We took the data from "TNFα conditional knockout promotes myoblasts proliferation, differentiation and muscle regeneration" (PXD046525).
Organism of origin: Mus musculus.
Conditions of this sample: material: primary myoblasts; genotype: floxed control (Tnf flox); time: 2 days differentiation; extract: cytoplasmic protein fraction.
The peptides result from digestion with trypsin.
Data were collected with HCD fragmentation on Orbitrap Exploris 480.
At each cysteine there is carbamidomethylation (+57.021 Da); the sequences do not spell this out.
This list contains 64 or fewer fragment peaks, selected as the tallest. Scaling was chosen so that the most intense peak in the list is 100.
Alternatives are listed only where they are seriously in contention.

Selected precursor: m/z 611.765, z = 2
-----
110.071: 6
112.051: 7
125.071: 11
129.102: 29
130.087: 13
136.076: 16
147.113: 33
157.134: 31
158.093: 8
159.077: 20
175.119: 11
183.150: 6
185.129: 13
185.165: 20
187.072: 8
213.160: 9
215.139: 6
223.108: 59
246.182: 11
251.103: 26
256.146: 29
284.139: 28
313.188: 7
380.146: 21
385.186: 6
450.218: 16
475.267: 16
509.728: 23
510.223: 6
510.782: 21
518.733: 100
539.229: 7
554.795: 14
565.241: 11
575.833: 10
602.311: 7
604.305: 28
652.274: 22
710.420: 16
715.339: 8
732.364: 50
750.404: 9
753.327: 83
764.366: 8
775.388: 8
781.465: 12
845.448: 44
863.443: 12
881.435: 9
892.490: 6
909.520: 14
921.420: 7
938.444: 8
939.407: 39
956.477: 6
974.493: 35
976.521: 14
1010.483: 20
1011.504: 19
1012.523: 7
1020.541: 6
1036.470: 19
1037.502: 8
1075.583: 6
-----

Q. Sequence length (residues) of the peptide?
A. 11 residues in total.

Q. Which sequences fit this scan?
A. DAPWTSN(deam)SSEK
How sure: high
Alternative assignments: none

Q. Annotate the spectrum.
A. 129.102 y1-H2O, 130.087 y1-NH3, 147.113 y1, 159.077 a2, 187.072 b2, 385.186 internal PWT, 450.218 y4, 509.728 y9-H2O(2+), 510.223 y9-NH3(2+), 518.733 y9(2+), 652.274 y6, 753.327 y7, 939.407 y8

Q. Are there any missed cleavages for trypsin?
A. None.

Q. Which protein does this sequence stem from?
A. Vigilin (Hdlbp, Q8VDJ3), residues 1230 to 1240.

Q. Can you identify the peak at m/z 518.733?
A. The peak at m/z 518.733 belongs to y9(2+), i.e. the last 9 residues (PWTSNSSEK), charge 2+.

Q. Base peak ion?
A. The peak at m/z 518.733 comes from y9(2+), that is, the last 9 residues (PWTSNSSEK), charge 2+.